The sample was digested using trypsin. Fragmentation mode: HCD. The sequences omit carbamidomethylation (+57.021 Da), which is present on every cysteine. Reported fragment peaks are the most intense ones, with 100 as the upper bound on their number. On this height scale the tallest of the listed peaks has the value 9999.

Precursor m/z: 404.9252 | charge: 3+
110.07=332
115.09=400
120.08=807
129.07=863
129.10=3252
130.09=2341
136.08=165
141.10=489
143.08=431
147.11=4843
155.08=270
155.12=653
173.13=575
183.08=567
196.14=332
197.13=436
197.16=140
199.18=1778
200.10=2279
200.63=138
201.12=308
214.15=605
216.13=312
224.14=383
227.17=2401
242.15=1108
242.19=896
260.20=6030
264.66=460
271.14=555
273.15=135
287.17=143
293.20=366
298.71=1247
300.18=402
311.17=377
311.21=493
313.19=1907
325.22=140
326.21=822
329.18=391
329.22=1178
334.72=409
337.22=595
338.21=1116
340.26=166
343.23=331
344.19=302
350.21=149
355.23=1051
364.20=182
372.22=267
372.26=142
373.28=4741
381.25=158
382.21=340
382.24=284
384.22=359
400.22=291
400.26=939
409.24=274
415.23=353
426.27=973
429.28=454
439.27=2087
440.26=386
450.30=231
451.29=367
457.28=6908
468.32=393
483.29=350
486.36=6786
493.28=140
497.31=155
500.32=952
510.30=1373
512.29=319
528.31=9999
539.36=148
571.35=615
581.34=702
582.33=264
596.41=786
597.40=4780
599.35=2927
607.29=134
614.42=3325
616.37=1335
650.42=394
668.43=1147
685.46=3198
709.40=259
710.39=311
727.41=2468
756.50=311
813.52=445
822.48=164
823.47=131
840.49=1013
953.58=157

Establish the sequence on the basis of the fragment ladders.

The neutral mass calculated from the precursor m/z 404.9252 and charge 3+ is 1211.754 Da.

Beginning at water plus a proton (19.018), read the y ions from the C-terminus:
y1 147.11: +128.09 = K
y2 260.20: +113.09 = L/I
y3 373.28: +113.08 = L/I
y4 486.36: +113.08 = L/I
y5 614.42: +128.06 = Q
y6 685.46: +71.04 = A
y7 756.50: +71.04 = A
y8 813.52: +57.02 = G
Delta (MH+ - last y): 399.24 = a stretch of undetermined residues

b fragments, read from the N-terminus, starting with one proton (1.007):
b2 216.13: +215.12 = a gap that fits K + S (order open)
b3 329.22: +113.09 = L/I
b ion 457.28: +128.06 = a gap that fits Q, or A + G (order open)
b ion 528.31: +71.03 = A
b ion 599.35: +71.04 = A
b ion 727.41: +128.06 = Q
b ion 840.49: +113.08 = L/I
b ion 953.58: +113.09 = L/I
Spacing between the final b ion and MH+ minus water: 241.17 = a gap that fits K + L/I (order open)

b 329.22 plus y 813.52 differs from the neutral mass plus two protons by 71.03 = A

These steps get as far as <gap 215.12>LAGAAQLLLK, leaving the gaps open. L is written for L/I.

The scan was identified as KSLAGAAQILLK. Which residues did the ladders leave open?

KS accounts for the 215.12 gap (calc. 215.127).
Peptide mass: 1211.760 Da (calculated).

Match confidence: 99%
Labelled peaks: internal AA-CO (115.09); internal AG (129.07); y1-H2O (129.10); y1-NH3 (130.09); internal AA (143.08); y1 (147.11); internal SL-CO (173.13); internal IL-CO (199.18); internal AQ (200.10); b4++ (200.63); internal SL (201.12); internal QI-CO (214.15); b2 (216.13); internal IL (227.17); internal QI (242.15); y2-H2O (242.19); y2 (260.20); b6++ (264.66); internal AAQ (271.14); b7++ (300.18); b3-H2O (311.21); internal AQI (313.19); internal SLAG (329.18); b3 (329.22); y6-NH3++ (334.72); internal ILL (340.26); y6++ (343.23); internal QIL (355.23); y3 (373.28); b4-H2O (382.24); internal AAQI (384.22); internal AQIL (426.27); a5 (429.28); b5-H2O (439.27); b5 (457.28); internal QILL (468.32); y4 (486.36); a6 (500.32); b6-H2O (510.30); b6 (528.31); b7-H2O (581.34); b7-NH3 (582.33); y5-NH3 (597.40); b7 (599.35); y5 (614.42); y6-NH3 (668.43); y6 (685.46); b8-H2O (709.40); b8-NH3 (710.39); b8 (727.41); y7 (756.50); y8 (813.52); b9-H2O (822.48); b9-NH3 (823.47); b9 (840.49); b10 (953.58)